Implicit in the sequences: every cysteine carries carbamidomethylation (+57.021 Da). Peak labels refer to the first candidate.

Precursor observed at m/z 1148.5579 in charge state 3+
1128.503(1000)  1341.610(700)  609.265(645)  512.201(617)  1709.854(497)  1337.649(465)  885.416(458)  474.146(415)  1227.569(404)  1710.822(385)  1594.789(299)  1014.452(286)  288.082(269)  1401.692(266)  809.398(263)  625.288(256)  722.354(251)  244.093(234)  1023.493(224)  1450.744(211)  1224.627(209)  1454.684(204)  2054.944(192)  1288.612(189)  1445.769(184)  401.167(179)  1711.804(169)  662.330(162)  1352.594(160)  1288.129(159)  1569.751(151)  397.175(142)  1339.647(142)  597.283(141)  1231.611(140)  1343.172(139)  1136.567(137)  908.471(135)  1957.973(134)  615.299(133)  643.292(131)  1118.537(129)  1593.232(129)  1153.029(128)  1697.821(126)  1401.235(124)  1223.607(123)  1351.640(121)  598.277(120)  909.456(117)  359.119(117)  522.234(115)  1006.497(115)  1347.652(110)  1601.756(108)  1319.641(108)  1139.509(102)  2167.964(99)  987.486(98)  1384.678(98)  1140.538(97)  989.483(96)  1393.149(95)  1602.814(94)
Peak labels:
522.234 y(4)
609.265 y(5)
722.354 y(6)
885.416 y(7)
1014.452 y(8)
1128.503 y(9)
1227.569 y(10)
1341.610 y(11)
1454.684 y(12)
2054.944 y(17)
2167.964 y(18)
1153.029 y(19)++
1351.640 y(23)++
643.292 b(6)
397.175 b(4)-H2O
512.201 b(5)-H2O
625.288 b(6)-H2O
1023.493 b(10)-NH3
615.299 a(6)
288.082 int GDD
401.167 int LGDD
Top candidate: ELGDDIVQGLVHLNEDQNLNVNEYISTMDR
Estimated confidence: 0.90
Other contenders: none found
Error: +6.0 ppm; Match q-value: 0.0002
Likely also present: NEDDIDGSINSLDVFNEIMR, 2+, precursor 1148.53. Ions: b(2) 244.093, b(3) 359.119, b(4) 474.146, y(5) 662.330, y(6) 809.398, y(7) 908.471, y(10) 1223.607, y(11) 1337.649, y(12) 1450.744, y(14) 1594.789

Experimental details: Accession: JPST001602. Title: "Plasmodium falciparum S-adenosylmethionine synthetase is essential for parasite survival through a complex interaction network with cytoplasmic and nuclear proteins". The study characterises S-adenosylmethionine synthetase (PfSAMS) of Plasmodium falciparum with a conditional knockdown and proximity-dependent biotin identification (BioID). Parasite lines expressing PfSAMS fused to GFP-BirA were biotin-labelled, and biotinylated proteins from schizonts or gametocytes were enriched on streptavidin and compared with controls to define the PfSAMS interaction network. Recorded for this sample: organism: Plasmodium falciparum; strain: NF54; extract: streptavidin pull-down of biotinylated proteins; method: nanoLC-MS/MS Orbitrap Exploris 480 DDA positive mode. The proteins underwent trypsin digestion. Fragmentation technique: HCD.